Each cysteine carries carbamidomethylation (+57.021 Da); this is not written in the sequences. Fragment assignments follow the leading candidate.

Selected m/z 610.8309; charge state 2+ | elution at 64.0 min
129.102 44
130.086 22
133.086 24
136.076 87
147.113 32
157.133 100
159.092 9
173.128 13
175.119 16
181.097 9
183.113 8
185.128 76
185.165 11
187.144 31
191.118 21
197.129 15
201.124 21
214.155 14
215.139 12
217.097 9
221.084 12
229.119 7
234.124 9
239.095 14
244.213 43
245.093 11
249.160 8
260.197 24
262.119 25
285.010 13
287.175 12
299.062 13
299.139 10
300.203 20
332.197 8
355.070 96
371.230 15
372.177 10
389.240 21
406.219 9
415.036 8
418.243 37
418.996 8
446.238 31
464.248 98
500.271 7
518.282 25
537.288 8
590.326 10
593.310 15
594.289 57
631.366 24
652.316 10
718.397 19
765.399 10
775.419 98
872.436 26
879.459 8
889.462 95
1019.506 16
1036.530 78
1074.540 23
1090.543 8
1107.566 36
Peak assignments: 147.113 y1, 260.197 y2, 389.240 y3, 518.282 y4, 631.366 y5, 718.397 y6, 775.419 y7, 889.462 y8, 1036.530 y9, 1107.566 y10, 185.128 b2, 332.197 b3, 446.238 b4, 1074.540 b10, 129.102 y1-H2O, 130.086 y1-NH3, 371.230 y3-H2O, 500.271 y4-H2O, 872.436 y8-NH3, 1019.506 y9-NH3, 1090.543 y10-NH3, 157.133 a2, 418.243 a4, 173.128 internal SL-CO, 183.113 internal SL-H2O, 201.124 internal SL, 234.124 internal FN-CO, 262.119 internal FN, 372.177 internal LEE
Candidate sequences:
* LAFNGSLEELK, probability 99%
Modifications: none
Elemental formula: C55H89N13O18
Monoisotopic mass: 1219.6449 Da
Matched intensity: 56%
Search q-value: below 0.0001

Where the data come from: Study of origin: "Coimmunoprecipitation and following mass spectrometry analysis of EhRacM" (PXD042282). Source species: Entamoeba histolytica HM-1:IMSS. Sample details: strain: HM-1:IMSS; material: trophozoites; genotype: HA-EhRacM overexpression; treatment: DSP crosslinking; medium: BIS medium; extract: anti-HA co-immunoprecipitation eluate. For digestion, trypsin was used. Measured on Orbitrap Fusion Lumos.